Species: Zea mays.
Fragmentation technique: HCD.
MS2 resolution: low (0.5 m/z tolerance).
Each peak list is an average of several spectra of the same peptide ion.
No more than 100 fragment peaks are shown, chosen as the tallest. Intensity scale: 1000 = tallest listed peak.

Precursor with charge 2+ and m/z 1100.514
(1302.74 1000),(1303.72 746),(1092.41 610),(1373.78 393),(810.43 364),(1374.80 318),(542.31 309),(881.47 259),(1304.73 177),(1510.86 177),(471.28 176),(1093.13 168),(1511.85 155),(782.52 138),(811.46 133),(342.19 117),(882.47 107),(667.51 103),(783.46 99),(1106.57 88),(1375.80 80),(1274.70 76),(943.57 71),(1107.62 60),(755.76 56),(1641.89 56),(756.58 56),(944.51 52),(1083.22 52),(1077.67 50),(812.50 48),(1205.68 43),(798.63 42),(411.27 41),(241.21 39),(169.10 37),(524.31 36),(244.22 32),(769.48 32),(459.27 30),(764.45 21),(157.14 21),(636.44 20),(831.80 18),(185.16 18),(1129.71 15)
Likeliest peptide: QVMEAMHAPVYFETYEVR
P(correct): 90%
Chemical formula: C99H146N24O29S2
Share of listed intensity explained: 80%
Peak identities: y1-H2O 157.14, b3-NH3 342.19, b4-NH3 471.28, b5-NH3 542.31, y5 667.51, b7-NH3 810.43, b7-NH3 isotope 811.46, b8-NH3 881.47, b8-NH3 isotope 882.47, y7 943.57, y7 isotope 944.51, b10-NH3 1077.67, parent-NH3 2+ 1092.41, y8 1106.57, y8 isotope 1107.62, y9 1205.68, y10 1302.74, y10 isotope 1303.72, y11 1373.78, y11 isotope 1374.80, y12 1510.86, y12 isotope 1511.85, y13 1641.89